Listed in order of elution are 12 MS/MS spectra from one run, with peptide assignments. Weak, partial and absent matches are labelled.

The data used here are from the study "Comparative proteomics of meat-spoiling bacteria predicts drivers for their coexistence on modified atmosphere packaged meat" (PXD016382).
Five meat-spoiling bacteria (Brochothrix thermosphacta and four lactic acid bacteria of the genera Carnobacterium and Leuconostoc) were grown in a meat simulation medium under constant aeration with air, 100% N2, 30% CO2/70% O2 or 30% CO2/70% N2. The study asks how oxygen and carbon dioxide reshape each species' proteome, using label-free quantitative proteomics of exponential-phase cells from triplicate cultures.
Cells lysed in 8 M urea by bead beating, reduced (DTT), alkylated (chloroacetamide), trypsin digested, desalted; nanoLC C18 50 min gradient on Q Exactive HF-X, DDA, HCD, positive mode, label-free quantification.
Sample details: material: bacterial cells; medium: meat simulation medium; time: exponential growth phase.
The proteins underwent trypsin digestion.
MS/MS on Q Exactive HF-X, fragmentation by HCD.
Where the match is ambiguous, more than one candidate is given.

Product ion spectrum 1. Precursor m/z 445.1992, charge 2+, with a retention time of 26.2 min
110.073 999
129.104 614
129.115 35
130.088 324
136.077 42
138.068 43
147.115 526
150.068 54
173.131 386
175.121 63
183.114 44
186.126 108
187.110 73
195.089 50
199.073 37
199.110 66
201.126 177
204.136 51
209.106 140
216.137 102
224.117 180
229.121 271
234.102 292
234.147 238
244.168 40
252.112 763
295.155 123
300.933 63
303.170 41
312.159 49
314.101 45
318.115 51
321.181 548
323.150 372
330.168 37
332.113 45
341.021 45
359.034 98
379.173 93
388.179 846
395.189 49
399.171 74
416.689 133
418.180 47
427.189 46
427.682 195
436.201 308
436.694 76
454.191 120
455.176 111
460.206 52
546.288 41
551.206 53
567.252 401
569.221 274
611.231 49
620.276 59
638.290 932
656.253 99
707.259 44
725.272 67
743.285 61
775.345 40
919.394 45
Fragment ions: imm. H 110.073; y6 638.290; y7^2 388.179; b3 252.112; y1-H2O 129.104; y3 321.181; y1 147.115; y5 567.252; b4 323.150; y1-NH3 130.088; b3-H2O 234.102; b6 569.221; y2 234.147; a3 224.117; internal HA 209.106; y8^2 416.689; a4 295.155; b5 454.191; internal HAMD 455.176; y2-H2O 216.137; b7 656.253; y7-H2O^2 379.173; b8-H2O 725.272; b8 743.285; y6-H2O 620.276; b6-H2O 551.206; internal AMD 318.115; internal GH 195.089; y3-H2O 303.170; y7 775.345
Leading candidate: GGHAMDSSK (99%)
Calculated mass: 888.3760 Da
Matched intensity: 75%
Precursor neutral mass: 888.384 Da

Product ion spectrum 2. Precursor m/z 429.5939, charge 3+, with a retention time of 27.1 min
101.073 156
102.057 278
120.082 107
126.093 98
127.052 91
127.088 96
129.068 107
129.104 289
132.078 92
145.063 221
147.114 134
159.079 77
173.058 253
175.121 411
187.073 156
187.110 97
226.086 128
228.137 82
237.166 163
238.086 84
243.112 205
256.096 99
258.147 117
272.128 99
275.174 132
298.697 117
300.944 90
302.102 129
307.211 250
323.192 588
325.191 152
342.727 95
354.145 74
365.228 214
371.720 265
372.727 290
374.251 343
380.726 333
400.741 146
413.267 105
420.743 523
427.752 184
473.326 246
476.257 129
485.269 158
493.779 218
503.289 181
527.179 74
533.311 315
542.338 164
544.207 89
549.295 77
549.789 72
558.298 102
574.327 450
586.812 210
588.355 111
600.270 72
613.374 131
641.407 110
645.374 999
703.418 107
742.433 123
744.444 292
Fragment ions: y5 574.327; b2^2 129.104; imm. E 102.057; y4 503.289; b5 542.338; imm. Q 101.073; y1 147.114; y2 275.174; y2-NH3 258.147; b6 641.407
Leading candidate: KKVADVAAEVQK selected as M+1 (90%)
Calculated mass: 1284.7402 Da
Matched intensity: 17%
Precursor neutral mass: 1285.760 Da (M+1 peak)

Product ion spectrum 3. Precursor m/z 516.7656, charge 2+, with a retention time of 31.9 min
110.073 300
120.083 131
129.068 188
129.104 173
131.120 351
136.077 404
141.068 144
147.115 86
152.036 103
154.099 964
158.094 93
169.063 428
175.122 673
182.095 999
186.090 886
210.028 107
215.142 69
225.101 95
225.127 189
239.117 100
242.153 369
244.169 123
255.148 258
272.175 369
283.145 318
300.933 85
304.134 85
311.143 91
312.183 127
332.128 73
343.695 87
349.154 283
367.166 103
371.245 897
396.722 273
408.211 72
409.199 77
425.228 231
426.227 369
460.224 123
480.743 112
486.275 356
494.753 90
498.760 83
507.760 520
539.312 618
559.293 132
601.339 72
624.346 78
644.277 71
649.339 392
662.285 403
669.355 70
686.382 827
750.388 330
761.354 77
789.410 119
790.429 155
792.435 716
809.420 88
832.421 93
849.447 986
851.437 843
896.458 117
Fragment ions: no assignments
Leading candidate: unknown
Precursor neutral mass: 1031.517 Da

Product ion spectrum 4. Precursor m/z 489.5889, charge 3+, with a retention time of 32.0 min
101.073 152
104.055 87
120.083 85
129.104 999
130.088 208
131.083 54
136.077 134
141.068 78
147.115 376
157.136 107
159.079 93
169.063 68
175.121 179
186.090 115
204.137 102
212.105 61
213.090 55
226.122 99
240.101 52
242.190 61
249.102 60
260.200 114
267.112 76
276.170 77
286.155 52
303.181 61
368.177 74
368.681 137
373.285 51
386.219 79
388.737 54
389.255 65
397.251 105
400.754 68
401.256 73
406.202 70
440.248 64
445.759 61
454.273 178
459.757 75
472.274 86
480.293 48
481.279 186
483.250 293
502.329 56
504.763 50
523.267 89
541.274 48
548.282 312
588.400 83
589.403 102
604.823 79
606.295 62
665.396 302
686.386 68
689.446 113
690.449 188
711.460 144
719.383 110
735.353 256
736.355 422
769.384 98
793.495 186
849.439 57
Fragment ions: y1-H2O 129.104; y1 147.115; y10^2 548.282; p-H2O^3 483.250; y1-NH3 130.088; a1 101.073; imm. Y 136.077; y2 204.137; y11^2 604.823; y8^2 440.248; b2-H2O 240.101; y9^2 504.763; b10-H2O^2 541.274
Leading candidate: QEISEADRVAYGK selected as M+1 (90%)
Calculated mass: 1464.7209 Da
Matched intensity: 35%
Precursor neutral mass: 1465.745 Da (M+1 peak)

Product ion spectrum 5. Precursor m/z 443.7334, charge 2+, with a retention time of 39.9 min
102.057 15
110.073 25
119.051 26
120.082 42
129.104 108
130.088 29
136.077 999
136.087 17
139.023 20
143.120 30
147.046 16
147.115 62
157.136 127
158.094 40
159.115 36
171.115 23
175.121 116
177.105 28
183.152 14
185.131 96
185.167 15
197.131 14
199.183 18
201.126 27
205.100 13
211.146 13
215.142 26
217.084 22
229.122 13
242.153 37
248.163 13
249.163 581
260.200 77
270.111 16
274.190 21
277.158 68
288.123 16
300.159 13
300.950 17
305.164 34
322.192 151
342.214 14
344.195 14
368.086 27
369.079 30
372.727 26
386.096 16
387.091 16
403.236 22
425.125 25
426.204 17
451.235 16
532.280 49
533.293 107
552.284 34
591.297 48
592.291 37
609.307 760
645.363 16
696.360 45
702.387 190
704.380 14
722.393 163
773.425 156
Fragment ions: imm. Y 136.077; y5 609.307; a2 249.163; y6 722.393; y2 322.192; y1 175.121; b2 277.158; y5-H2O 591.297; imm. F 120.082; y1-NH3 158.094; y4 552.284; y2-NH3 305.164; internal LG-CO 143.120; internal LG 171.115; internal GTE 288.123; y3 451.235; internal GTE-H2O 270.111; imm. E 102.057; y6-H2O 704.380
Leading candidate: YLGTEFR selected as M+1 (99%)
Calculated mass: 884.4392 Da
Matched intensity: 64%
Precursor neutral mass: 885.452 Da (M+1 peak)

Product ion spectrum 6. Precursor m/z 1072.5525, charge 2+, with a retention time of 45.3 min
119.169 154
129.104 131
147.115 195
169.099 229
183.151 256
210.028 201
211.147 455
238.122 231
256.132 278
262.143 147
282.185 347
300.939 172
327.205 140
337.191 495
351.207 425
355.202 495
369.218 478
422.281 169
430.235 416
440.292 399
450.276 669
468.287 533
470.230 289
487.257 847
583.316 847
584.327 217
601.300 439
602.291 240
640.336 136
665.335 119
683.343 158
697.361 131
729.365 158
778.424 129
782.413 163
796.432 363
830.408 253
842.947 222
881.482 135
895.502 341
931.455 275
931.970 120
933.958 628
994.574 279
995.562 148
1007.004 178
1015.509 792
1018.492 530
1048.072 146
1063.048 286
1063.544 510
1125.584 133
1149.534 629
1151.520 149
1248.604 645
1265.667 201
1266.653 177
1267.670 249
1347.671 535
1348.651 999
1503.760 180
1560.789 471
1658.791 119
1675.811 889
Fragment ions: y17 1675.811; y5 487.257; b6 583.316; y21^2 1015.509; b5-H2O 450.276; y12 1248.604; y11 1149.534; y13 1347.671; b5 468.287; y10 1018.492; p-NH3^2 1063.544; internal PASV 355.202; b4 369.218; y16 1560.789; b2 211.147; y6 601.300; b4-H2O 351.207; y4 430.235; a5 440.292; b9 796.432; b3 282.185; b10 895.502; y5-NH3 470.230; p-H2O^2 1063.048; b11 994.574; internal PAS 256.132; y9 931.455; a2 183.151; y8 830.408; internal PAS-H2O 238.122; internal PA 169.099; y1 147.115; y15 1503.760; y21-NH3^2 1007.004; y7 729.365; y2 262.143; b7 640.336; y1-H2O 129.104; b8 697.361; b9-H2O 778.424; y13-H2O^2 665.335; y17-NH3 1658.791
Leading candidate: IPASVN(deam)GGVVVMSTTQNGPADK selected as M+1 (90%)
Calculated mass: 2142.0627 Da
Matched intensity: 75%
Precursor neutral mass: 2143.090 Da (M+1 peak)

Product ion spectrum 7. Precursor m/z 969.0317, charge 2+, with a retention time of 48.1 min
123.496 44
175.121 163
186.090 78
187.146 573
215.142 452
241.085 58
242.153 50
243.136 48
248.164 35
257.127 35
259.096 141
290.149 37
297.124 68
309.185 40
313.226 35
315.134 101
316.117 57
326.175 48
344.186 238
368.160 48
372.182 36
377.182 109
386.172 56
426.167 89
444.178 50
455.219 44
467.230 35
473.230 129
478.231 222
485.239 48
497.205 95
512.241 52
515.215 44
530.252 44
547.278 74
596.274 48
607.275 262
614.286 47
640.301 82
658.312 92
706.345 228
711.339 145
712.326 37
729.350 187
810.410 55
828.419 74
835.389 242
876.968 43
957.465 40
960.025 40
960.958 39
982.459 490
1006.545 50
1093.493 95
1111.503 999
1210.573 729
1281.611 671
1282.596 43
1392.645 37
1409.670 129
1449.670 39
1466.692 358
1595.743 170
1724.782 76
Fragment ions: no assignments
Leading candidate: not identified
Precursor neutral mass: 1936.049 Da

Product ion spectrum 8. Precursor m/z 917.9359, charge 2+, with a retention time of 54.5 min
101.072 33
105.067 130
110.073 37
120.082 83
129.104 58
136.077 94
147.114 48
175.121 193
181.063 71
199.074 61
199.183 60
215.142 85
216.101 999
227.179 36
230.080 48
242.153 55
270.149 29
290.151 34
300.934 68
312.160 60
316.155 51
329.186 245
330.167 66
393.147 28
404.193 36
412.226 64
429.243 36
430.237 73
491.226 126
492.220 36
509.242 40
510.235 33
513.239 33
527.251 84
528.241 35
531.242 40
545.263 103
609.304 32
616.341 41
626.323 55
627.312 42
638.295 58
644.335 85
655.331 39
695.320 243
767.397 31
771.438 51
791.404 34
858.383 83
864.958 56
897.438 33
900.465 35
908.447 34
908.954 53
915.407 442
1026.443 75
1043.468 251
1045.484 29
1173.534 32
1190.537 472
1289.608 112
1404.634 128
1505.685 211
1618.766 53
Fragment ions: b2 216.101; y10 1190.537; y8 915.407; y9 1043.468; b3 329.186; y6 695.320; y13 1505.685; y1 175.121; y12 1404.634; y4 491.226; y11 1289.608; b5 545.263; imm. Y 136.077; b6 644.335; internal IT 215.142; b5-H2O 527.251; imm. F 120.082; y7 858.383; y9-NH3 1026.443; b4 430.237; b4-H2O 412.226; b2-NH3 199.074; b3-NH3 312.160; y5 638.295; internal QI 242.153; b6-H2O 626.323; y14 1618.766; internal TDV 316.155; internal ND 230.080; b6-NH3 627.312; a6 616.341; internal ITDV 429.243; y3 404.193; b5-NH3 528.241; b7 791.404; y2 290.151; imm. Q 101.072
Leading candidate: SQITDVFQGYGFSNDR selected as M+1 (99%)
Calculated mass: 1832.8329 Da
Matched intensity: 80%
Precursor neutral mass: 1833.857 Da (M+1 peak)

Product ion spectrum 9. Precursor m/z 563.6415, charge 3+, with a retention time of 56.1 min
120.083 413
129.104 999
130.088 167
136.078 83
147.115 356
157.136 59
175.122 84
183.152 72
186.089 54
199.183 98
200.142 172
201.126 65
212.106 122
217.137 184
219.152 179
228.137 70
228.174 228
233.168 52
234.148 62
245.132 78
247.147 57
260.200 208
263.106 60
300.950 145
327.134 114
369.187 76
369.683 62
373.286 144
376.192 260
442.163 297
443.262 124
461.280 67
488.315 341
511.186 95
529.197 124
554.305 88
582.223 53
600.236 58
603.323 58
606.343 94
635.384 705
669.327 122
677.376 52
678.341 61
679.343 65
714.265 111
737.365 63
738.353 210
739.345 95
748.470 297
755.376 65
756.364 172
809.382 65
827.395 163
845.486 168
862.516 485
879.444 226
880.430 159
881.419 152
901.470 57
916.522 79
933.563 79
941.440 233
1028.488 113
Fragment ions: y1-H2O 129.104; y5 635.384; y7 862.516; imm. F 120.083; y1 147.115; y4 488.315; internal PNDN(deam) 442.163; y6 748.470; internal LFD 376.192; b9 941.440; b2 228.174; b7-H2O 738.353; y2 260.200; internal NL-CO 200.142; b7 756.364; y7-NH3 845.486; y1-NH3 130.088; b8 827.395; y3 373.286; internal PNDN(deam)S 529.197; b6 669.327; internal PN 212.106; internal PND 327.134; b5 554.305; y8-NH3 916.522; internal NL 228.137; b8-H2O 809.382; b7-H2O^2 369.683; internal FD 263.106; internal PNDN(deam)SA 600.236; internal AN 186.089
Leading candidate: KVPNDN(deam)SANLFDLIK (80%) / KVPN(deam)DNSANLFDLIK (15%)
Same sequence; the site is what is uncertain.
Precursor neutral mass: 1687.903 Da

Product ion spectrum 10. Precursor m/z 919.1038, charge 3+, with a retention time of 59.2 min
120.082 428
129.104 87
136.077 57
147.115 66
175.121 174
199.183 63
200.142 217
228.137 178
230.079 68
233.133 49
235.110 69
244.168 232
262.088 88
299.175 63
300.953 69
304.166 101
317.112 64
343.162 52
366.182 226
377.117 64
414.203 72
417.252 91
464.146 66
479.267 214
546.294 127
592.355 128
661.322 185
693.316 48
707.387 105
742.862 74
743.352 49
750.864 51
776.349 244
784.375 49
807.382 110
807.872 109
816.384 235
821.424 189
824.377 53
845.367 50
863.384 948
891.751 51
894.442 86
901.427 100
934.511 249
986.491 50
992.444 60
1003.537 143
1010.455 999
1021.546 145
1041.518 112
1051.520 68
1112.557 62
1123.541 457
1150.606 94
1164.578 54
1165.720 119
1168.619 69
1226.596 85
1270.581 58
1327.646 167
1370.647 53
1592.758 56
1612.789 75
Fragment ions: y8 1010.455; y7 863.384; y9 1123.541; imm. F 120.082; b8 934.511; y6 776.349; b14^2 816.384; b3 366.182; internal NL-CO 200.142; b4 479.267; b7 821.424; y5 661.322; internal NL 228.137; y1 175.121; b9 1021.546; b9-H2O 1003.537; b5 592.355; y4 546.294; b14-H2O^2 807.382; b14-NH3^2 807.872; b6 707.387; y2 304.166; b10-H2O 1150.606; y3 417.252; internal NM(ox) 262.088; b13^2 742.862; internal SF 235.110; b10 1168.619; internal DN 230.079; internal DNM(ox) 377.117; internal SDN 317.112; y8-H2O 992.444; y10 1270.581; y7-H2O 845.367
Leading candidate: IDHLLDNLSFSDNM(ox)LFSDDELER selected as M+1 (99%)
Calculated mass: 2753.2490 Da
Matched intensity: 75%
Precursor neutral mass: 2754.290 Da (M+1 peak)

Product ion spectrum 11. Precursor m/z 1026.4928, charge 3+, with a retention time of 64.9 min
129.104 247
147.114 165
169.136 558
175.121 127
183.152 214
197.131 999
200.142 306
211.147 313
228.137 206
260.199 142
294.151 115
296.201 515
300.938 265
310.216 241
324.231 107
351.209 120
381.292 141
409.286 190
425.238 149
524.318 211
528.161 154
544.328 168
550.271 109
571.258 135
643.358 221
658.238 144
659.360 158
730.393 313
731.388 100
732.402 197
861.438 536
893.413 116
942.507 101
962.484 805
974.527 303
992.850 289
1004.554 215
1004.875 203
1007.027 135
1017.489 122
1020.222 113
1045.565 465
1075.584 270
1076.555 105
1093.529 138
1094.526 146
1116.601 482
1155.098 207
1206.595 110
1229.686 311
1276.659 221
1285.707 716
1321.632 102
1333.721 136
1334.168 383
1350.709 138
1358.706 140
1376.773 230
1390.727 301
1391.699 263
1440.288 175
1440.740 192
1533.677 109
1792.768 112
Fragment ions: y8 962.484; y11 1285.707; y7 861.438; y6 730.393; a2 200.142; y11^2 643.358; b2 228.137; y4 544.328; y5 659.360; y1 175.121; b15 1792.768; b13 1533.677; internal PLI 324.231
Leading candidate: NIEN(deam)FVADHEFSEMQPLITMADQQLR (75%)
Precursor neutral mass: 3076.457 Da

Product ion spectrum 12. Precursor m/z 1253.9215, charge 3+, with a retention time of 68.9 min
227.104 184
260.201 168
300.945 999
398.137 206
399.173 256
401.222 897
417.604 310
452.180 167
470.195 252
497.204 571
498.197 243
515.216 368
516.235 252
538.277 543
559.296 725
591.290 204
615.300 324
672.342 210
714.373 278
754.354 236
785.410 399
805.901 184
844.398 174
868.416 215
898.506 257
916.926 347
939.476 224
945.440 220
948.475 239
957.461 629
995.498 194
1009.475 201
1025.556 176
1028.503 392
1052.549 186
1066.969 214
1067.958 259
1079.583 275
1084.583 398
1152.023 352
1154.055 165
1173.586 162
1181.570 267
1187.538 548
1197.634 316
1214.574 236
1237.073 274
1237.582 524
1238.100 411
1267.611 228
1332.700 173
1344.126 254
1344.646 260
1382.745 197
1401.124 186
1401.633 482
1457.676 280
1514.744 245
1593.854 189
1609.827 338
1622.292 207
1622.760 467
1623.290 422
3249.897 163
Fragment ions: y3 401.222; b9 957.461; b5-H2O 497.204; y21^2 1187.538; y4 538.277; y22^2 13C 1237.582; y25^2 1401.633; y29^2 1622.760; b5 515.216; y20^2 1152.023; y22^2 1237.073; y10 1181.570; y24^2 1344.126; y6 754.354; y18^2 1066.969; b4-H2O 398.137; y10^2 591.290; y8 995.498
Leading candidate: EGDNVSELLDN(deam)VVAGLDEGPQYFDADQLTDHPER selected as M+1 (90%)
Calculated mass: 3757.6867 Da
Matched intensity: 36%
Precursor neutral mass: 3758.743 Da (M+1 peak)